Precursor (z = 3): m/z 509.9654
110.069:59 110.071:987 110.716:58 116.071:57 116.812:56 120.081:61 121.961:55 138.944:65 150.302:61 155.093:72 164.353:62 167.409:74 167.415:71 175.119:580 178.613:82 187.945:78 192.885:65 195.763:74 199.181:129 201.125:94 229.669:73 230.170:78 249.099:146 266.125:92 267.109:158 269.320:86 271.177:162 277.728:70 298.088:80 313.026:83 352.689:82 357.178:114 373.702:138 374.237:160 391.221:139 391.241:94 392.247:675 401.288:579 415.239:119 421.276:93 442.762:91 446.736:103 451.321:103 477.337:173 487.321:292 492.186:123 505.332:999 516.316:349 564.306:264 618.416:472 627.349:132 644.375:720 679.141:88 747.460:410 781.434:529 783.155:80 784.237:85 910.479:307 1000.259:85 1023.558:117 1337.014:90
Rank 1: [TMTpro]-SIIEHQDLLR (99%)
PTMs: a TMTpro tag on the N-terminus; Chemical formula: C61[13C]7H115N17[15N]2O20; Calculated monoisotopic mass: 1526.8741 Da; Matched intensity: 74%; Source protein: Guanine nucleotide exchange protein SMCR8 (Smcr8, Q3UMB5); Taxon: Mus musculus; Precursor neutral mass: 1526.874 Da
Ion assignments: 110.071 H immonium; 175.119 y1; 249.099 int. EH-H2O; 266.125 int. HQ; 267.109 int. EH; 271.177 y2-NH3; 357.178 int. QDL; 391.221 y6 2+; 392.247 b1; 401.288 y3; 442.762 b5 2+; 446.736 y7-H2O 2+; 477.337 a2; 487.321 b2-H2O; 505.332 b2; 516.316 y4; 564.306 b7 2+; 618.416 b3; 627.349 y5-NH3; 644.375 y5; 747.460 b4; 781.434 y6; 910.479 y7; 1023.558 y8

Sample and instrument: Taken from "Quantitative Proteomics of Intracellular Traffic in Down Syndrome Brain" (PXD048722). Biological source: Mus musculus. Sample details: strain: Ts65Dn x B6C3F1 offspring; material: cerebral cortex synaptic fraction; extract: Triton-insoluble synaptic fraction. The protein sample was treated with trypsin for digestion. Instrument = Orbitrap Fusion.